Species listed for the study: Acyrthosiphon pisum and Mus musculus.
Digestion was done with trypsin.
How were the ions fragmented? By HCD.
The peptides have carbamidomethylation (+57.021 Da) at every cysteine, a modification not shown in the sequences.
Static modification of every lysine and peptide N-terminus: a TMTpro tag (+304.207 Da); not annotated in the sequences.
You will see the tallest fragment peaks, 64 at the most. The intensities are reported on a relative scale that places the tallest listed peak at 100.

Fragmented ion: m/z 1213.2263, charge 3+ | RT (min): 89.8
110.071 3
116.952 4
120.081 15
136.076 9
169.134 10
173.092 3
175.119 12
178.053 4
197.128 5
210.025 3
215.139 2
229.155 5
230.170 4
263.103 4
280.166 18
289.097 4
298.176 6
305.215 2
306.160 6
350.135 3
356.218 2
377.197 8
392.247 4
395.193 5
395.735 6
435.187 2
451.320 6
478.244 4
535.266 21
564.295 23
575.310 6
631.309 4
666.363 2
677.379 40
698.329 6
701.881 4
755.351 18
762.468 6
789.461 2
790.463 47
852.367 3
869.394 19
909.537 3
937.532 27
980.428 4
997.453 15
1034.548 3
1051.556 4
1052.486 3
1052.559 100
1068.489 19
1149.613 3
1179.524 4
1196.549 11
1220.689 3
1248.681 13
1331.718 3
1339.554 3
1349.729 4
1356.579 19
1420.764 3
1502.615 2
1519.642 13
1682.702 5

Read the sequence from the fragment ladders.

The precursor m/z of 1213.2263 at charge 3+ translates to a neutral mass of 3636.657 Da.

y series, read from the C-terminus, starting from water plus a proton (19.018):
y1 175.119: +156.101 = R
y2 306.160: +131.041 = M
y3 377.197: +71.037 = A
y4 478.244: +101.047 = T
y5 535.266: +57.022 = G
y6 698.329: +163.063 = Y
y7 755.351: +57.022 = G
y8 869.394: +114.043 = N
y9 997.453: +128.059 = Q
y10 1068.489: +71.036 = A
y11 1196.549: +128.060 = Q
y12 1356.579: +160.030 = C(+57.02)
y13 1519.642: +163.063 = Y
y14 1682.702: +163.060 = Y
The whole peptide (MH+) lies 1954.96 above the last y ion, matching an unresolved gap

The b series goes from the N-terminus, and its starting value is a proton (1.007):
b1 392.247: +391.240 = S with the terminal +304.21
b3 564.295: +172.048 = possibly D + G
b4 677.379: +113.084 = L/I
b5 790.463: +113.084 = L/I
b6 937.532: +147.069 = F
b7 1052.559: +115.027 = D
b8 1149.613: +97.054 = P
b9 1248.681: +99.068 = V
b10 1349.729: +101.048 = T
b11 1420.764: +71.035 = A

Joining the ladders at b 1420.764 and y 1682.702: 535.21 = an unresolved gap

Result: S<gap 172.048>LLFDPVTA<gap 535.21>YYCQAQNGYGTAMR, incomplete where a mass is shown. Any L could be I.

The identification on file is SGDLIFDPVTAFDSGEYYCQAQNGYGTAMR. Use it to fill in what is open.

Gap 172.048 -> GD (172.048)
Gap 535.21 -> FDSGE (535.191)
Peptide mass: 3636.646 Da (calculated).

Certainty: almost certain, 99%
Peaks accounted for:
ion	m/z
b7	1052.559
b5	790.463
b4	677.379
b6	937.532
b3	564.295
y5	535.266
y12	1356.579
y10	1068.489
y8	869.394
int PVT-H2O	280.166
y7	755.351
y9	997.453
immonium F	120.081
y13	1519.642
b9	1248.681
y1	175.119
y11	1196.549
int PV-CO	169.134
immonium Y	136.076
y3	377.197
int PVT	298.176
y2	306.160
a5	762.468
y6	698.329
int PV	197.128
y14	1682.702
int PVTAFD	631.309
y9-NH3	980.428
int CQ	289.097
int FD	263.103
b1	392.247
y11-NH3	1179.524
y4	478.244
b10	1349.729
b8	1149.613
b10-H2O	1331.718
b11	1420.764
y12-NH3	1339.554
y8-NH3	852.367
int TA	173.092
a6	909.537
int FDS	350.135
b7-H2O	1034.548
a9	1220.689
whole tag	305.215
y13-NH3	1502.615
int TAFD	435.187